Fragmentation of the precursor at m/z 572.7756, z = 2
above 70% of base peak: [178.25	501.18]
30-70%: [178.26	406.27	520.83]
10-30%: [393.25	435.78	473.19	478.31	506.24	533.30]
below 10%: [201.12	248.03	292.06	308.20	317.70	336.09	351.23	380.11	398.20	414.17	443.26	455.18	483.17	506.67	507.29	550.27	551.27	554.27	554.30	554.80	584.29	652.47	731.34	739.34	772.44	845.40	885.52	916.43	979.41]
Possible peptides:
1) DLANFWHEL (90%)
Elemental formula: C54H73N13O15
Theoretical neutral mass: 1143.5349 Da
Precursor error: +1.5 ppm
Bonds covered: 4 of 8
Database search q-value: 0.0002
Order not shown by the fragments: D1-L2, N4-F5, H7-L9
Identified fragments: 916.43 -> y7 | 584.29 -> y4 | 845.40 -> y6 | 201.12 -> a2 | 398.20 -> y3

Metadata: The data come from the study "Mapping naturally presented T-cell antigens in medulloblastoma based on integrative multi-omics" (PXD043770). The analysed material came from Homo sapiens. Sample conditions: material: brain tumor tissue; clinical group: medulloblastoma; extract: HLA class I immunoprecipitation (W6/32). Digestion: none; peptides measured without protease treatment. Measured on Orbitrap Fusion Lumos (CID).